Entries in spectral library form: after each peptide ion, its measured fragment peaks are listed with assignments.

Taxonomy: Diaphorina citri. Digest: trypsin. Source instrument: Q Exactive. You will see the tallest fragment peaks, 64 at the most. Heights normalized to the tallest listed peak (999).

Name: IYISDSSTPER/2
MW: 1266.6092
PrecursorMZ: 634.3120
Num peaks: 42
91.05 43
101.07 31
110.07 117
120.08 62
126.05 105
129.10 255
136.08 890 Y immonium
138.05 54
144.07 71
147.11 82
157.13 41
173.13 48 int. IS-CO
175.12 130 y1
186.08 71
201.12 56 int. IS
204.09 52
213.09 41
223.11 72
230.08 58
244.16 129
249.16 999 a2
277.15 646 b2
294.18 31
327.13 38
384.18 46 y3-NH3
401.21 74 y3
549.44 33
577.76 44 y10 2+
589.29 61 y5
676.33 257 y6
744.57 33
769.87 76
791.35 166 y7
795.33 43
806.41 36
834.36 55
878.38 555 y8
919.48 135
991.47 421 y9
1119.72 39
1154.51 71 y10
1155.53 49
Confidence: 99%

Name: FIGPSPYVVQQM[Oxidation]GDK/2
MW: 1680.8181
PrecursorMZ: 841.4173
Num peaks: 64
116.07 60
120.07 70
120.08 724 F immonium
127.09 231 int. GP-CO
129.10 208 y1-H2O
129.92 63
130.09 72 y1-NH3
136.08 178 Y immonium
139.09 67
144.61 53
147.11 205 y1
155.08 318 int. GP
157.10 142 int. PS-CO
167.08 133 int. PS-H2O
171.15 75
172.58 54
185.09 167 int. PS
189.49 60
195.08 95
197.09 139
199.07 71
224.10 170 int. GPS-H2O
233.13 214 int. PY-CO
233.16 999 a2
242.11 520 int. GPS
242.93 63
261.12 320 int. PY
261.16 213 b2
318.18 152 b3
319.16 113 y3
330.14 99 int. SPY-H2O
348.16 123 int. SPY
360.19 233 int. PYV
456.26 120
466.19 100 y4
503.24 104
558.78 284 y10-CH4SO 2+
559.29 155
586.98 83
587.31 111
590.79 972 y10 2+
594.26 158 y5
601.30 155
625.30 167 y11-H2O 2+
658.31 103 y6-CH4SO
679.35 123
682.83 200 y12 2+
683.34 175
705.29 106 y6-NH3
711.34 319 y13 2+
712.33 101
722.31 390 y6
757.38 312 y7-CH4SO
821.38 732 y7
856.44 301
920.45 475 y8
921.46 131
1083.51 267 y9
1116.56 348 y10-CH4SO
1180.57 679 y10
1188.62 174
1267.60 246 y11
1357.67 182 y13-CH4SO
1421.67 308 y13
Confidence: 99%

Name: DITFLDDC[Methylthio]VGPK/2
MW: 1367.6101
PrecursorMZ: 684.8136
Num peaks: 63
100.02 25
101.07 40
102.06 148
104.05 44
110.07 202
116.07 145
120.08 227 F immonium
127.09 32
129.10 284 y1-H2O
130.09 32 y1-NH3
136.08 51
147.11 94 y1
156.10 52
159.09 67
183.11 41
185.16 29
186.09 27
196.43 28
197.13 39 int. IT-H2O
201.12 999 a2
215.14 38 int. IT
221.13 370 int. TF-CO
226.16 27 y2-H2O
229.12 307 b2
233.16 42
243.13 27
244.17 130 y2
249.12 150 int. TF
284.16 43 y3-NH3
301.19 294 y3
312.16 249 b3-H2O
327.17 30
330.17 137 b3
355.28 28
357.17 40
398.13 38
400.25 57 y4
431.23 37
437.21 39
459.23 63 b4-H2O
460.31 27
469.25 40
477.23 34 b4
549.26 85 y5
557.29 56
584.28 30
598.51 31
664.28 61 y6
695.35 30
697.35 44
768.39 87
779.31 355 y7
784.43 34
791.39 28
881.48 45
892.39 375 y8
913.46 78
956.37 31
1025.34 37
1026.55 51
1039.46 213 y9
1140.49 210 y10
1214.55 39
Confidence: 99%

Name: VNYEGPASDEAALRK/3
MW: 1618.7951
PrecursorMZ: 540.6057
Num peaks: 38
127.09 95 int. GP-CO
129.10 94 y1-H2O
132.69 106
136.08 609 Y immonium
141.10 120 int. PA-CO
143.12 102
155.08 300 int. GP
169.10 220 int. PA
187.14 999
197.09 262 b2-NH3
214.12 719 b2
215.14 138
226.12 214 int. GPA
247.89 151
250.12 288 int. NY-CO
265.12 237
266.11 180
278.11 266 int. NY
284.09 151
303.22 145 y2
319.79 147
332.16 234
361.24 156
388.25 147
416.30 157 y3
475.36 164
487.33 242 y4
529.29 521 y10 2+
557.80 925 y11 2+
558.37 228 y5
582.54 156
687.41 344 y6
802.44 491 y7
867.42 562
889.47 479 y8
960.51 481 y9
972.29 190
1115.60 264
Confidence: 99%

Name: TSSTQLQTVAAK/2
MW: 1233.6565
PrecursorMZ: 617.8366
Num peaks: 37
86.10 239 L/I immonium
92.02 122
98.06 131
101.07 259 Q immonium
116.07 399
119.08 146
129.10 329 y1-H2O
130.09 249 y1-NH3
136.08 117
143.08 365 int. AA
147.11 561 y1
150.05 117
161.09 999 a2
171.08 431 b2-H2O
177.78 104
179.84 118
189.09 766 b2
218.15 278 y2
218.78 125
230.11 260 int. TQ
258.11 308 b3-H2O
289.19 552 y3
314.49 128
341.14 191
402.09 111
457.49 104
489.30 475 y5
600.34 167 y6-NH3
624.27 127
645.32 161
730.45 310 y7
731.45 433
858.51 175 y8
859.50 232
959.53 139
1047.58 247
1270.77 154
Confidence: 99%

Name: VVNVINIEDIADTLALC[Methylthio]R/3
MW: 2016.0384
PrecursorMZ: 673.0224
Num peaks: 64
147.11 88
157.13 124 int. IA-CO
158.09 115 y1-NH3
159.09 122
171.15 415 a2
173.13 145
175.12 310 y1
183.11 95
185.13 129 int. IA
186.12 337 int. VN-CO
187.14 134 int. TL-CO
199.14 293 b2
199.18 348
200.14 211 int. IN-CO
201.12 214
205.10 81
214.12 301 int. VN
215.14 214 int. TL
227.18 84
228.13 276 int. IN
233.13 129
245.08 92 int. ED
294.14 106
307.09 131 y2-NH3
313.19 775 b3
324.12 200 y2
327.20 200 int. NVI
329.18 89
341.18 109
357.18 106 int. NIE
358.16 198 int. IED
384.26 191 a4
401.20 142 int. IADT
412.25 533 b4
420.00 135
437.20 291 y3
452.21 99
472.20 208 int. NIED
487.29 96
504.28 147
508.24 999 y4
510.23 116
525.34 166 b5
585.28 168
601.30 129
621.32 450 y5
639.39 158 b6
656.34 119
722.37 589 y6
747.45 126
752.47 288 b7
814.37 161
819.39 160 y7-H2O
837.40 890 y7
855.40 139
890.42 204 y8-H2O
908.43 808 y8
992.31 120
996.53 207 b9
1007.55 316
1021.50 179 y9
1136.55 196 y10
1191.71 113
1265.60 160 y11
Confidence: 99%